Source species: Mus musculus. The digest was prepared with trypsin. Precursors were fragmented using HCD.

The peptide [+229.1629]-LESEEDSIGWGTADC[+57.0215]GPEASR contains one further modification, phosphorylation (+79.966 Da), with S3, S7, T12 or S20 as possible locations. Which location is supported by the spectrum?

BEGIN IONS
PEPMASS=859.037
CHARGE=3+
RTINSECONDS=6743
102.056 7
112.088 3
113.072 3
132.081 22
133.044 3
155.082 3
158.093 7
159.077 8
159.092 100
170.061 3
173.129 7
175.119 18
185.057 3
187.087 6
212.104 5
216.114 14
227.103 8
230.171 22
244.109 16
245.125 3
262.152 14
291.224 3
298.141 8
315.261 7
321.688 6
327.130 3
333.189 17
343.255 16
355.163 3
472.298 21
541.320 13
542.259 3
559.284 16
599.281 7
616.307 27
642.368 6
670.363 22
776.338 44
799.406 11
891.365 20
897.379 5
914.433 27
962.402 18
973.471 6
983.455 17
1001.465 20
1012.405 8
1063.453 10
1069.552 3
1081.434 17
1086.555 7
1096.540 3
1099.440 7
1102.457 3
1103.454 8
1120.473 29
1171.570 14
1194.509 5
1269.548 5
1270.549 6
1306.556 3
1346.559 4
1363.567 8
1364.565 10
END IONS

Localization to S3 is in line with b5 at 897.379 and b6 at 1012.405; localization to S7 is not. The assignment to S3 agrees with y10 at 1063.453, y11 at 1120.473 and y13 at 1363.567, while the assignment to T12 does not. The assignment to S3 agrees with y6 at 616.307, y7 at 776.338 and y11 at 1120.473, while the assignment to S20 does not. Localized to S3: [+229.1629]-LES[+79.9663]EEDSIGWGTADC[+57.0215]GPEASR.

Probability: 99%
Peak assignments: 175.119: y1 +R, 262.152: y2 +S, 333.189: y3 +A, 559.284: y5 +PE, 616.307: y6 +G, 776.338: y7 +C[+57.0215], 891.365: y8 +D, 962.402: y9 +A, 1063.453: y10 +T, 1120.473: y11 +G, 1306.556: y12 +W, 1363.567: y13 +G, 343.255: b1 +[+229.1629]-L, 472.298: b2 +E, 897.379: b5 +S[+79.9663]EE, 1012.405: b6 +D, 1099.440: b7 +S, 1269.548: b9 +IG, 158.093: y1-NH3, 245.125: y2-NH3, 542.259: y5-NH3, 599.281: y6-NH3, 1102.457: y11-H2O, 1103.454: y11-NH3, 541.320: b3-H3PO4, 670.363: b4-H3PO4, 799.406: b5-H3PO4, 914.433: b6-H3PO4, 1001.465: b7-H3PO4, 1081.434: b7-H2O, 1194.509: b8-H2O, 1171.570: b9-H3PO4, 315.261: a1, 155.082: internal-GP, 159.077: internal-GT, 216.114: internal-GW-CO, 227.103: internal-PE, 244.109: internal-GW, 298.141: internal-PEA, 355.163: internal-GPEA, 102.056: Imm-E, 112.088: Imm-R-NH3, 133.044: Imm-C(cam), 159.092: Imm-W, 230.171: tag ion, 1270.549: b9 13C, 1364.565: y13 13C